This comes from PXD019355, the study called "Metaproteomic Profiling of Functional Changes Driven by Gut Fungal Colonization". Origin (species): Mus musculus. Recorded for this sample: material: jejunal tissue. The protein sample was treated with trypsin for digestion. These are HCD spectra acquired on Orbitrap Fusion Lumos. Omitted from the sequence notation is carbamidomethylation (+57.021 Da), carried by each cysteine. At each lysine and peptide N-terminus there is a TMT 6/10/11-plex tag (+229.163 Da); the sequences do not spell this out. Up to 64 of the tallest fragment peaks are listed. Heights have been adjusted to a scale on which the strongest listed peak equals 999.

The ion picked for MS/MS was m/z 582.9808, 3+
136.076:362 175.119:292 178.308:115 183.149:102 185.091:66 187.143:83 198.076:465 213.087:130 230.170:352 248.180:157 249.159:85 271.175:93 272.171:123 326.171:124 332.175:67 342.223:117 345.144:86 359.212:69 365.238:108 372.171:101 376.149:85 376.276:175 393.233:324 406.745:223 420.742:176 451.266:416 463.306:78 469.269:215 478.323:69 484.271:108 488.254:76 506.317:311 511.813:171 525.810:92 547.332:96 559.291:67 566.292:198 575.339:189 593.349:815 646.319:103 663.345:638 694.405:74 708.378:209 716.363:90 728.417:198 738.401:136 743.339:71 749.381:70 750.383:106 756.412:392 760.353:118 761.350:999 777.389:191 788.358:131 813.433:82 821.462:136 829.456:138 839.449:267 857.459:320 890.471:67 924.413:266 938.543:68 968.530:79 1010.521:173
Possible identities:
1. YLSYTLNPDYIR (99%)
PTMs: only the fixed ones
Calculated monoisotopic mass: 1745.9191 Da
Cleavages seen: 10 of 11
Observed mass: 1745.921 Da
Order taken from the database: Y10-I11
Fragment ions: 175.119 y1 +R; 451.266 y3 +YI; 566.292 y4 +D; 663.345 y5 +P; 332.175 y5^2; 777.389 y6 +N; 890.471 y7 +L; 393.233 b1 +Y; 506.317 b2 +L; 593.349 b3 +S; 756.412 b4 +Y; 857.459 b5 +T; 271.175 y2-17; 646.319 y5-17; 575.339 b3-18; 738.401 b4-18; 839.449 b5-18; 365.238 a1; 478.323 a2; 728.417 a4; 185.091 int. PD-28; 213.087 int. PD; 376.149 int. PDY; 136.076 imm. Y; 230.170 cleaved tag